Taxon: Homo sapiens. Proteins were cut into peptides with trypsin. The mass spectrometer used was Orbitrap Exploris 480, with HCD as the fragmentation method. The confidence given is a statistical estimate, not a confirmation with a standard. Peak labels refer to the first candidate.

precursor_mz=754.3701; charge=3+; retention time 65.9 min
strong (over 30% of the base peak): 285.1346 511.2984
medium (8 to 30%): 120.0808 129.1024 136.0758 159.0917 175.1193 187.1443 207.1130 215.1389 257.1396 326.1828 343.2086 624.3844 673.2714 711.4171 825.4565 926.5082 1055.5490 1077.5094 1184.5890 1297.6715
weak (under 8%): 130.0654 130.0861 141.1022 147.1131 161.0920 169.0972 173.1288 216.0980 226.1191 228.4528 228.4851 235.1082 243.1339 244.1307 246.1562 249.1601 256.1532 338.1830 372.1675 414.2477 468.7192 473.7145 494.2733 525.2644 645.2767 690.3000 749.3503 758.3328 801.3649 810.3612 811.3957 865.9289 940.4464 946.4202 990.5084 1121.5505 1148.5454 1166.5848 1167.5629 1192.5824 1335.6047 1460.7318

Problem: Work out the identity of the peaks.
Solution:
120.0808: Imm-F
136.0758: Imm-Y
141.1022: PA-CO internal
159.0917: Imm-W
169.0972: PA internal
175.1193: y1
207.1130: FS-CO internal
215.1389: LE-CO internal
216.0980: TN internal
235.1082: FS internal
243.1339: LE internal
244.1307: DK internal
246.1562: y2
256.1532: y5^2
257.1396: a2
285.1346: b2
326.1828: y3-NH3
343.2086: y3
372.1675: b3
414.2477: y4
473.7145: b7-H2O^2
494.2733: y5-NH3
511.2984: y5
624.3844: y6
645.2767: a5
673.2714: b5
711.4171: y7
801.3649: b6
810.3612: b13-H2O^2
825.4565: y8
926.5082: y9
946.4202: b7-H2O
1055.5490: y10
1077.5094: b8
1166.5848: y11-H2O
1167.5629: y11-NH3
1184.5890: y11
1297.6715: y12
1335.6047: b10
1460.7318: y13

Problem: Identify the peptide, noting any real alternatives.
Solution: HFSWDKYLEETNSLPAPAR - 99%

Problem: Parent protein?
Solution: Lethal(3)malignant brain tumor-like protein 3 (L3MBTL3, Q96JM7), residues 447 to 465.

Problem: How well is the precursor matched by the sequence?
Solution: theoretical_mz=754.3710; error=-1.2 ppm.